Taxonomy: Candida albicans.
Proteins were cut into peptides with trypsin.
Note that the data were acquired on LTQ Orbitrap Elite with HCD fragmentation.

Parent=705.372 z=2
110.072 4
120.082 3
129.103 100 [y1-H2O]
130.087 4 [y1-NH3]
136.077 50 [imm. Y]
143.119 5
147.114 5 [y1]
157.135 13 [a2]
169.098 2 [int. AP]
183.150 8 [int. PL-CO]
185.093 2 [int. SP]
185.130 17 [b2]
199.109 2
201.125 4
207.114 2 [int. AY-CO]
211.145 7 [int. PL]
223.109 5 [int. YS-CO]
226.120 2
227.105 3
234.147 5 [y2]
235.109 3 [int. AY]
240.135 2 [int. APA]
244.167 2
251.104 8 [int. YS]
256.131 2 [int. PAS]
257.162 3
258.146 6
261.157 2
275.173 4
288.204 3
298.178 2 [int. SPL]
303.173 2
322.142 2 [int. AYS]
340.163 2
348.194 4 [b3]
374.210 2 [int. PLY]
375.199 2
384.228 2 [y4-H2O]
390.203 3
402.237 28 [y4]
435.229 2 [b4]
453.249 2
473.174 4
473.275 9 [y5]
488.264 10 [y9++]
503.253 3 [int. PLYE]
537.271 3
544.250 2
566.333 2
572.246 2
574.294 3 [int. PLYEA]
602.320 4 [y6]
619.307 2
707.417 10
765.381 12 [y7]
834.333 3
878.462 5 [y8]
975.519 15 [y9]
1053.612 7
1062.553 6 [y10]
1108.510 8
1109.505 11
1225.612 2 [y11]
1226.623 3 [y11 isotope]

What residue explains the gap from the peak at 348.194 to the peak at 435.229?
The observed gap, 87.035, agrees with the residue mass of serine (S), 87.032.

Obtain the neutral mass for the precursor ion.
In daltons, 1408.729, from (m/z − 1.00728) × 2.

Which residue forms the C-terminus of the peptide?
It is lysine (K).

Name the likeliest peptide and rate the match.
LAYSPLYEAPASK (prob. 99%)

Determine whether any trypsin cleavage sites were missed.
No missed cleavages.

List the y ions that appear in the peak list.
y1, y2, y4, y5, y6, y7, y8, y9, y10 and y11.

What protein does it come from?
Uncharacterized protein (CAALFM_C500160WA, A0A1D8PMU3), residues 70 to 82.